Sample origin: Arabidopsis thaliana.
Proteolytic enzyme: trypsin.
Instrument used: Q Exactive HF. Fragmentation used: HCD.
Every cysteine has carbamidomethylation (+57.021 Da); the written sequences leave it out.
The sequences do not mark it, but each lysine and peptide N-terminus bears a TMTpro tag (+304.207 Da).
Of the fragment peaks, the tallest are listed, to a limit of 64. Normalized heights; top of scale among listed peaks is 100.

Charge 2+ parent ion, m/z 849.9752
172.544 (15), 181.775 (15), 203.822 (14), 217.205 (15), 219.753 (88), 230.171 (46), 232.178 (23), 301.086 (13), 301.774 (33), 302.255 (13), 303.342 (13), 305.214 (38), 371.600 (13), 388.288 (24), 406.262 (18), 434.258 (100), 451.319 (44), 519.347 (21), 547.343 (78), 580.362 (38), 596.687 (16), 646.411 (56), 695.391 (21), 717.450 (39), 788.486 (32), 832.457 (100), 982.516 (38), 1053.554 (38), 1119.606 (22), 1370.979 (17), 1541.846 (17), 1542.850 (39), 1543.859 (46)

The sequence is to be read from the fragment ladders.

Neutral precursor mass: 1697.936 Da, from m/z 849.9752 at charge 2+.

y ladder from the C-terminus, baseline water + proton = 19.018:
y1 451.319: +432.301 = K(+304.21)
y2 580.362: +129.043 = E
y3 695.391: +115.029 = D
y ion 982.516: +287.125 = a gap, perhaps M + R, or T + W
y ion 1053.554: +71.038 = A
Spacing between the final y ion and MH+: 645.39 = a gap of unknown composition

Reading the b ions from the N-terminus, with a proton (1.007) as the start:
b1 434.258: +433.251 = E with the terminal +304.21
b2 547.343: +113.085 = L/I
b3 646.411: +99.068 = V
b4 717.450: +71.039 = A
b5 788.486: +71.036 = A

From b 788.486, y 695.391 and the neutral mass: 216.07 = a gap, perhaps D + T, or E + S

From these steps alone: ELVAA<gap 216.07>DEK. Mass does not tell L from I, so L stands for either.

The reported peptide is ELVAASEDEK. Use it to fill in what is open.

216.07: SE, 216.075 by calculation
Peptide mass: 1697.933 Da (calculated).

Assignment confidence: 99%
Peak identities:
- 305.214: cleaved tag
- 406.262: a1
- 434.258: b1
- 451.319: y1
- 519.347: a2
- 547.343: b2
- 580.362: y2
- 646.411: b3
- 695.391: y3
- 717.450: b4
- 788.486: b5
- 982.516: y6
- 1053.554: y7